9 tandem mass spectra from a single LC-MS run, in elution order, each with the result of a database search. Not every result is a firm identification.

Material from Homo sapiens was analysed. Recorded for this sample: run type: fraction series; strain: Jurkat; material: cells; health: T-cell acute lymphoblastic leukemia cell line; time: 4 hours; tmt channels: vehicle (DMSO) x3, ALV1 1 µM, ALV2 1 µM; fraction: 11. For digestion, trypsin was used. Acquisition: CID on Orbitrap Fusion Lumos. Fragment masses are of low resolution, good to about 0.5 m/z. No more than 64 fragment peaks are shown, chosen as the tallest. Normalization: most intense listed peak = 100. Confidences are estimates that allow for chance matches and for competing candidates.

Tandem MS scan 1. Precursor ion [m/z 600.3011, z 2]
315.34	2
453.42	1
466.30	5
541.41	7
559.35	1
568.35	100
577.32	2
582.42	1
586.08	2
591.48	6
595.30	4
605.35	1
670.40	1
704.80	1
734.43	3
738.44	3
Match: [+229.1629]-IM[+15.9949]DEFGSR (40%) / [+229.1629]-M[+15.9949]EVEQYR (20%) / another sequence or form (40%)
More than one peptide fits the precursor and some of the fragments.
What each peak is, assuming the first:
466.30  y(4)
595.30  y(5)
734.43  b(4)
591.48  prec-H2O(2+)

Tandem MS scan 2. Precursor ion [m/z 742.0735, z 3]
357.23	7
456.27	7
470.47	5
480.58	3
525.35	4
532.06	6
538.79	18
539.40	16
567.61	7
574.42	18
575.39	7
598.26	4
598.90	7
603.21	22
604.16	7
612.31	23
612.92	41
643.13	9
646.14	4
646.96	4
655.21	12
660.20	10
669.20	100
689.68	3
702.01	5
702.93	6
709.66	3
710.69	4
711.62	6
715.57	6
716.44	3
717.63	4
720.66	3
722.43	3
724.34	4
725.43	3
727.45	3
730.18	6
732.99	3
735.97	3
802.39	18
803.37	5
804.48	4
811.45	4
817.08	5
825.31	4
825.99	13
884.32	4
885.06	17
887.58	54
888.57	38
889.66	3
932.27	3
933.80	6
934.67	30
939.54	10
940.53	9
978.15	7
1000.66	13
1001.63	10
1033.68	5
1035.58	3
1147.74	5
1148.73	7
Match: [+229.1629]-DLVGMGHHFLPSEPTK[+229.1629] with an M+1 precursor (99%)
What each peak is:
574.42  y(3)
887.58  y(6)
1000.66  y(7)
1147.74  y(8)
643.13  y(9)(2+)
711.62  y(10)(2+)
802.39  b(6)
939.54  b(7)
538.79  b(8)(2+)
612.31  b(9)(2+)
669.20  b(10)(2+)
727.45  b(5)-H2O
575.39  y(3) 13C
803.37  b(6) 13C
888.57  y(6) 13C
1001.63  y(7) 13C

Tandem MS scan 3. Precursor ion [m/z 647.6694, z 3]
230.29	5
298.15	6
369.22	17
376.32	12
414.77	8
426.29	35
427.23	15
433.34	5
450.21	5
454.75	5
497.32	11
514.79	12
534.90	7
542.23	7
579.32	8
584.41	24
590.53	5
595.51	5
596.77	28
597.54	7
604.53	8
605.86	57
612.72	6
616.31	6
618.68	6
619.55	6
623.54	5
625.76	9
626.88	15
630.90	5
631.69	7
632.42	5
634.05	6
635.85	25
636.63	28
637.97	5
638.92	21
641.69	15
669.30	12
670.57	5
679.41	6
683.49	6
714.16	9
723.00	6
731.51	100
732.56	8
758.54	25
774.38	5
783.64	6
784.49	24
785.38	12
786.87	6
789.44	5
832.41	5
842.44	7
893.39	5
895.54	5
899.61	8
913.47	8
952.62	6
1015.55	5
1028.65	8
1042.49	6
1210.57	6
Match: [+229.1629]-QLLFPAEEDN[+0.9840]GAGPPR (95%)
What each peak is:
369.22  y(3)
426.29  y(4)
497.32  y(5)
669.30  y(7)
784.49  y(8)
913.47  y(9)
1042.49  y(10)
1210.57  y(12)
605.86  y(12)(2+)
679.41  y(13)(2+)
584.41  b(3)
731.51  b(4)
414.77  b(5)(2+)
899.61  b(6)
1028.65  b(7)
579.32  b(8)(2+)
723.00  b(11)(2+)
758.54  b(12)(2+)
596.77  y(12)-H2O(2+)
714.16  b(11)-H2O(2+)
641.69  prec-H2O(3+)
732.56  b(4) 13C
785.38  y(8) 13C

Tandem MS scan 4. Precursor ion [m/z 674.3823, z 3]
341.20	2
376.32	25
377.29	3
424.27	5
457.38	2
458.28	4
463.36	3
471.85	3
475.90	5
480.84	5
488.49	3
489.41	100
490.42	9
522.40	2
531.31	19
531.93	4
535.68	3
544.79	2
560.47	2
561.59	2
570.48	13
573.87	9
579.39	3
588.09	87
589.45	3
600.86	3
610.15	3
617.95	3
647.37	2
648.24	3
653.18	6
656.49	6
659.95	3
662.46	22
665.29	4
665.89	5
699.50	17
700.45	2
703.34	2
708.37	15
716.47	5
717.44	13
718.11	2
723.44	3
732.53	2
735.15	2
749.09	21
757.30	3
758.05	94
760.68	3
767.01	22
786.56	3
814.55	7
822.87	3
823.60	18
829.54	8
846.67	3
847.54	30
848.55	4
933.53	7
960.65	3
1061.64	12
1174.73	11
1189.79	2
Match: [+229.1629]-NLIESM[+15.9949]QIN[+0.9840]GSVLK[+229.1629] (95%)
What each peak is:
376.32  y(1)
489.41  y(2)
732.53  y(5)
847.54  y(6)
424.27  y(6)(2+)
960.65  y(7)
480.84  y(7)(2+)
457.38  b(2)
699.50  b(4)
786.56  b(5)
933.53  b(6)
1061.64  b(7)
531.31  b(7)(2+)
1174.73  b(8)
588.09  b(8)(2+)
767.01  b(12)(2+)
823.60  b(13)(2+)
829.54  y(6)-H2O
708.37  b(11)-H2O(2+)
758.05  b(12)-H2O(2+)
570.48  b(3) or y(3)-H2O
717.44  b(11)(2+) or y(11)-H2O(2+)
377.29  y(1) 13C
490.42  y(2) 13C
700.45  b(4) 13C
848.55  y(6) 13C

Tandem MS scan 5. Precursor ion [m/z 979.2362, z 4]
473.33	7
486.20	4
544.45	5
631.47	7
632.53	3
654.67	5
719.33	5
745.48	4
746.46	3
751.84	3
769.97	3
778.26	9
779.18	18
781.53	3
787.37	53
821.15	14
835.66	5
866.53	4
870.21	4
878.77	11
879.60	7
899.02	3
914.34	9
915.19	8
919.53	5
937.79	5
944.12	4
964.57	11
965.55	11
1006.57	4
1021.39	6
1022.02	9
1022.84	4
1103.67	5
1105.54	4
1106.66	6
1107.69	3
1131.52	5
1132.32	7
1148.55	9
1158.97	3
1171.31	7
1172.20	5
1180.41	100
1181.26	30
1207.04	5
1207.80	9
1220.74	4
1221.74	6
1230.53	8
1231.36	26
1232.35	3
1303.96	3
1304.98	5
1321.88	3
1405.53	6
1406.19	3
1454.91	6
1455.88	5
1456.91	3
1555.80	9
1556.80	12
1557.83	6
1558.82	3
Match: [+229.1629]-SNSINSSSVDSFTPGYLTASNC[+57.0215]SSVN[+0.9840]FHHIPK[+229.1629] (45%) / [+229.1629]-SNSINSSSVDSFTPGYLTASN[+0.9840]C[+57.0215]SSVNFHHIPK[+229.1629] (40%) / another sequence or form (15%)
Too few site-determining ions to place the modification firmly.
What each peak is, assuming the first:
473.33  y(2)
1221.74  y(8)
878.77  y(13)(2+)
914.34  y(14)(2+)
1022.02  y(16)(2+)
1131.52  y(18)(2+)
787.37  y(19)(3+)
1230.53  y(20)(2+)
821.15  y(20)(3+)
631.47  b(4)
745.48  b(5)
919.53  b(7)
1006.57  b(8)
1220.74  b(10)
778.26  y(11)(2+) or b(13)(2+)
1180.41  y(19)(2+) or b(21)(2+)
1555.80  y(11) or b(13)
632.53  b(4) 13C

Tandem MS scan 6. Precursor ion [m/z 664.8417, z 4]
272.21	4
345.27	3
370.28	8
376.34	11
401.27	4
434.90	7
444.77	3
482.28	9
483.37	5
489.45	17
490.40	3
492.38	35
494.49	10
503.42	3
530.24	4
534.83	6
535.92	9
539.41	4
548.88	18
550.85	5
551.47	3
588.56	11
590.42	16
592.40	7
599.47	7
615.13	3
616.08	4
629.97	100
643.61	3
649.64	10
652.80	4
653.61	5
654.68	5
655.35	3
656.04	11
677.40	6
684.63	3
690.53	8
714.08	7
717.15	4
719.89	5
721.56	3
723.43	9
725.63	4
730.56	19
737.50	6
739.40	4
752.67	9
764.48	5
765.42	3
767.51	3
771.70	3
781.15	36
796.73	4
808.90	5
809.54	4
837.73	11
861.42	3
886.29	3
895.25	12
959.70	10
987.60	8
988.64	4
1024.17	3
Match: [+229.1629]-N[+0.9840]HQEEDLTEFLC[+57.0215]ANHVLK[+229.1629] (95%)
What each peak is:
376.34  y(1)
489.45  y(2)
588.56  y(3)
725.63  y(4)
535.92  y(7)(2+)
730.56  y(10)(2+)
781.15  y(11)(2+)
837.73  y(12)(2+)
895.25  y(13)(2+)
959.70  y(14)(2+)
1024.17  y(15)(2+)
345.27  b(1)
482.28  b(2)
739.40  b(4)
492.38  b(6)(2+)
548.88  b(7)(2+)
737.50  b(10)(2+)
690.53  b(15)(3+)
723.43  b(16)(3+)
490.40  y(2) 13C

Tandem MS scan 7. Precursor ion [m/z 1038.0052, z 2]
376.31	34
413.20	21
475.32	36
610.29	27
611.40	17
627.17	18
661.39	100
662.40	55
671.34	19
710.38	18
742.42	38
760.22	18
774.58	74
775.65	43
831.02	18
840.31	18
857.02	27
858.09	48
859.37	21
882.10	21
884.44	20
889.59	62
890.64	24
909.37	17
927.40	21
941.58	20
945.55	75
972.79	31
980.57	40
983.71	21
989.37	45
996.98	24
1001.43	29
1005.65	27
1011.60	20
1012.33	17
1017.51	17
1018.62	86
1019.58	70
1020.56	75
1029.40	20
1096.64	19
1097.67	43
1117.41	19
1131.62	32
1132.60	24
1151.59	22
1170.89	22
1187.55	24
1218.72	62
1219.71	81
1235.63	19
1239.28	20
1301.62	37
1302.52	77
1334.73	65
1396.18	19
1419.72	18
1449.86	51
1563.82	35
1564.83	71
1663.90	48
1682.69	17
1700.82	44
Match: WPEVDDDSIEDLGEVK[+229.1629] (99%)
What each peak is:
376.31  y(1)
475.32  y(2)
661.39  y(4)
774.58  y(5)
889.59  y(6)
1018.62  y(7)
1131.62  y(8)
1218.72  y(9)
1563.82  y(12)
413.20  b(3)
742.42  b(6)
1301.62  b(11)
840.31  b(7)-NH3
610.29  b(5)-NH3 or y(9)(2+)
662.40  y(4) 13C
775.65  y(5) 13C
890.64  y(6) 13C
1019.58  y(7) 13C
1132.60  y(8) 13C

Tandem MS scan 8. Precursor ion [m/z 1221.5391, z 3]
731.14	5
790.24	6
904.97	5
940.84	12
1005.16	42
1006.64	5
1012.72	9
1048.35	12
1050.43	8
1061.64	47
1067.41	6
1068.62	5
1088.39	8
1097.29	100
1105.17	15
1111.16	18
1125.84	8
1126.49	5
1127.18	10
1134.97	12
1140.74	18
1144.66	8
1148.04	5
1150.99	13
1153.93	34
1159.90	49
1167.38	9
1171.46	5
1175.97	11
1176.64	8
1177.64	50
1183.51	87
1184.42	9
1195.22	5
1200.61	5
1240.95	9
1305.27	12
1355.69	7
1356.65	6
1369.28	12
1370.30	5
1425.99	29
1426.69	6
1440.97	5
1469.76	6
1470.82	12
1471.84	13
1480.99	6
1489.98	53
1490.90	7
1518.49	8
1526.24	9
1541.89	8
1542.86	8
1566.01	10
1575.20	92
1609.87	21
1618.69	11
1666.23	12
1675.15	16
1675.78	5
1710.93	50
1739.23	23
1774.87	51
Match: [+229.1629]-DSGC[+57.0215]FEGS[+79.9663]ESGRDDAELAGTEEQLQGLSLAGAP (35%) / [+229.1629]-DS[+79.9663]GC[+57.0215]FEGSESGRDDAELAGTEEQLQGLSLAGAP (30%) / [+229.1629]-DSGC[+57.0215]FEGSES[+79.9663]GRDDAELAGTEEQLQGLSLAGAP (25%)
Too few site-determining ions to place the modification firmly.
What each peak is, assuming the first:
1183.51  y(12)
1470.82  y(15)
1541.89  y(16)
904.97  b(14)(2+)
940.84  b(15)(2+)
1005.16  b(16)(2+)
1061.64  b(17)(2+)
1097.29  b(18)(2+)
1175.97  b(20)(2+)
1240.95  b(21)(2+)
1305.27  b(22)(2+)
1369.28  b(23)(2+)
1489.98  b(25)(2+)
1675.15  b(29)(2+)
1739.23  b(31)(2+)
1140.74  y(23)-H2O(2+)
1012.72  b(17)-H3PO4(2+)
1048.35  b(18)-H3PO4(2+)
1127.18  b(20)-H3PO4(2+)
1440.97  b(25)-H3PO4(2+)
1566.01  b(27)-H2O(2+) or b(27)-NH3(2+)
1184.42  y(12) 13C
1471.84  y(15) 13C
1542.86  y(16) 13C

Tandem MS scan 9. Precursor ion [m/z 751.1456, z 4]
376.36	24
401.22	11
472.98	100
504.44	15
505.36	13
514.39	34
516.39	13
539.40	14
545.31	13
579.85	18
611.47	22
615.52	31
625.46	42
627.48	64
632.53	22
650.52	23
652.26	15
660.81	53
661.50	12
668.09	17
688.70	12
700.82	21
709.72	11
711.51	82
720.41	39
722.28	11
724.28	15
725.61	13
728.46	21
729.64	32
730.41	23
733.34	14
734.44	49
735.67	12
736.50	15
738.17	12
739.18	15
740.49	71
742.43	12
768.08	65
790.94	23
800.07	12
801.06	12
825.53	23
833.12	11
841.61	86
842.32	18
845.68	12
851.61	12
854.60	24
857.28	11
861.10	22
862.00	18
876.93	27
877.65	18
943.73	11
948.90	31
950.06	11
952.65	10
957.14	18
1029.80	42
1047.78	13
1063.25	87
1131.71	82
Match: [+229.1629]-VANILHD[-18.0106]DC[+57.0215]AFLSAFGDVSK[+229.1629]PER (45%) / [+229.1629]-VANILHDD[-18.0106]C[+57.0215]AFLSAFGDVSK[+229.1629]PER (45%)
Too few site-determining ions to place the modification firmly.
What each peak is, assuming the first:
401.22  y(3)
845.68  y(5)
472.98  y(6)(2+)
668.09  y(10)(2+)
711.51  y(11)(2+)
768.08  y(12)(2+)
841.61  y(13)(2+)
876.93  y(14)(2+)
957.14  y(15)(2+)
1063.25  y(17)(2+)
1131.71  y(18)(2+)
514.39  b(3)
627.48  b(4)
740.49  b(5)
877.65  b(6)
545.31  b(8)(2+)
625.46  b(9)(2+)
660.81  b(10)(2+)
734.44  b(11)(2+)
790.94  b(12)(2+)
943.73  b(15)(2+)
1029.80  b(17)(2+)